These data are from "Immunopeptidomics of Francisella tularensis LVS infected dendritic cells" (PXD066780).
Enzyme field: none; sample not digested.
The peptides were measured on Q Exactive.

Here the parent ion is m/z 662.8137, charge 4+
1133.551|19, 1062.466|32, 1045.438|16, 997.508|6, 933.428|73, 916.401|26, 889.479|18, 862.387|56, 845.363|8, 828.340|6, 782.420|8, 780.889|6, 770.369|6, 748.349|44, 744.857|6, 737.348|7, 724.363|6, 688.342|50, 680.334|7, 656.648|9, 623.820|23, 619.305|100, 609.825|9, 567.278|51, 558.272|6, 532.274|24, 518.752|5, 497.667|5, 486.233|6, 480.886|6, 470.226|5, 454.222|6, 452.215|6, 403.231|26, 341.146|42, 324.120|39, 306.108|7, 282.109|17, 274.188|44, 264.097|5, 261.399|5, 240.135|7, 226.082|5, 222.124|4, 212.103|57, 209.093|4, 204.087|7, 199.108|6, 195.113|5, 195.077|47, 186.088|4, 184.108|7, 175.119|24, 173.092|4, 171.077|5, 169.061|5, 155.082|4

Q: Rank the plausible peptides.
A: NPEPPPPRSHYSNIEANESEEVR 0.99

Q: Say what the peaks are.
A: 175.119 -> y1; 184.108 -> a2; 186.088 -> internal-AN; 195.077 -> b2-NH3; 195.113 -> internal-PP; 212.103 -> b2; 274.188 -> y2; 324.120 -> b3-NH3; 341.146 -> b3; 403.231 -> y3; 532.274 -> y4; 619.305 -> y5; 737.348 -> b13++; 748.349 -> y6; 845.363 -> y7-NH3; 862.387 -> y7; 916.401 -> y8-NH3; 933.428 -> y8; 1045.438 -> y9-NH3; 1062.466 -> y9

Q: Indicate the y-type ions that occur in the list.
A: y1, y2, y3, y4, y5, y6, y7, y8 and y9.

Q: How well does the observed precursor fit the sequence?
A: Against the calculated m/z of 662.8138, the error is -0.2 ppm.